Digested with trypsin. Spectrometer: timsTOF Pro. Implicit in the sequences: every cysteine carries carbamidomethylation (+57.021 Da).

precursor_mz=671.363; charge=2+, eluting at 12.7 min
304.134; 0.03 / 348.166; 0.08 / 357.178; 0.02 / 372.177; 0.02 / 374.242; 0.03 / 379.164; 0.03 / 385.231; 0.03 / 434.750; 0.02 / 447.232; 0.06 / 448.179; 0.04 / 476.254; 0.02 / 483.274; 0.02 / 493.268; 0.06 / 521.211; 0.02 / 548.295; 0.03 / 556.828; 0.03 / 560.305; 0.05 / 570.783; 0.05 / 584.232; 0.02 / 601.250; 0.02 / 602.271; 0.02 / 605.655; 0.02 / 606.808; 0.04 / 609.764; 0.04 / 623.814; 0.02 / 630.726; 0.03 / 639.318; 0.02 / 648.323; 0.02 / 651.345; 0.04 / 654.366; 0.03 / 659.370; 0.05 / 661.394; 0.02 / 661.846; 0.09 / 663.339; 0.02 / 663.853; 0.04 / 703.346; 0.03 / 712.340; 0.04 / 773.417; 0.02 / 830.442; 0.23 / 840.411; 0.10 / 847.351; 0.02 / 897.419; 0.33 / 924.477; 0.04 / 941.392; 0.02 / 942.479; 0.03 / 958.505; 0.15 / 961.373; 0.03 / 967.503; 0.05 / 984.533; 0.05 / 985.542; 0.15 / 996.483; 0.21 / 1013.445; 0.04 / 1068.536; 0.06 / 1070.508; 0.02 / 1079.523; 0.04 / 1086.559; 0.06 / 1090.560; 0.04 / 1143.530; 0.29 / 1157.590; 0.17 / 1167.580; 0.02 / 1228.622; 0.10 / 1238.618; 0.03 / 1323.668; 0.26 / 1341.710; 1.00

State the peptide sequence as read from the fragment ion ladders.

Given a precursor m/z of 671.363 and a charge of 2+, the neutral mass equals 1340.711 Da.

y ions read from the C-terminal end; the starting point is water plus a proton (19.018):
y ion 374.242: +355.224 = a stretch that the mass alone does not identify
y ion 560.305: +186.063 = a gap, perhaps W, or A + D, or E + G
y ion 659.370: +99.065 = V
y ion 773.417: +114.047 = N
y ion 830.442: +57.025 = G
y ion 958.505: +128.063 = Q
y ion 1086.559: +128.054 = Q
y ion 1157.590: +71.031 = A
y ion 1228.622: +71.032 = A
Intact peptide (MH+) less the final y ion: 113.10 = L/I

Together the steps give LAAQQGNV[gap 186.063][gap 355.224], with each open stretch written as its mass. L = Leu or Ile.

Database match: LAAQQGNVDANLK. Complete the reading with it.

186.063: DA, 186.064 by calculation
355.224: NLK, 355.222 by calculation
Calculated mass 1340.705 Da; observed 1340.711 Da.

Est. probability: 0.99
Fragment annotation: 1341.710: p, 830.442: y8, 1157.590: y11, 958.505: y9, 1228.622: y12, 1086.559: y10, 1068.536: y10-H2O, 659.370: y6, 570.783: y11-NH3(2+), 560.305: y5, 374.242: y3, 773.417: y7